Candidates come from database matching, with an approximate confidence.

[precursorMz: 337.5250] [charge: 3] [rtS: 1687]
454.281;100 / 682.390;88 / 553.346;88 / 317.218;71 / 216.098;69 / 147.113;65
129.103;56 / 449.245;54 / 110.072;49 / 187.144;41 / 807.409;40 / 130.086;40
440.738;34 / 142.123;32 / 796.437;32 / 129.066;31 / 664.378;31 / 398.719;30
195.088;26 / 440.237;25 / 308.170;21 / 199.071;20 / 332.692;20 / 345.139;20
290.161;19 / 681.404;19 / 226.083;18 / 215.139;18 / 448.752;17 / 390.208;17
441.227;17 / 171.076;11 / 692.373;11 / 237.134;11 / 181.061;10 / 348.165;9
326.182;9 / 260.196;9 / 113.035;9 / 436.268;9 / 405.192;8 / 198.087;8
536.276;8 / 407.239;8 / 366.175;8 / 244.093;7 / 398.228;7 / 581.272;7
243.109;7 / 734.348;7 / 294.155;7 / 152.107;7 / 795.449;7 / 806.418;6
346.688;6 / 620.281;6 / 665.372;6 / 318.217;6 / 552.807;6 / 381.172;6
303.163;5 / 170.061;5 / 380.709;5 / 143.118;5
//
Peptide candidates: {"ITN[Deamidated]QVHGLK": "70%", "ITNQ[Deamidated]VHGLK": "30%"}
These differ only in where the modification sits.
From protein: 26S proteasome non-ATPase regulatory subunit 7 (PSMD7, P51665)
Taxon: Homo sapiens
Observed mass: 1009.553 Da
Assigned peaks, assuming the first:
110.072: Imm-H
129.103: y1-H2O
130.086: y1-NH3
147.113: y1
187.144: a2
195.088: internal-HG
215.139: b2
216.098: internal-N[Deamidated]Q-CO
237.134: internal-VH
244.093: internal-N[Deamidated]Q
260.196: y2
294.155: internal-VHG
308.170: internal-HGL
317.218: y3
332.692: y6-NH3 2+
345.139: internal-TN[Deamidated]Q
390.208: y7-NH3 2+
398.719: y7 2+
407.239: internal-VHGL
436.268: y4-H2O
440.237: y8-H2O 2+
449.245: y8 2+
454.281: y4
553.346: y5
664.378: y6-NH3
681.404: y6
734.348: b7-NH3
796.437: y7

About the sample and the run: Organism(s): Homo sapiens. Digestion was done with trypsin. The method of fragmentation was HCD.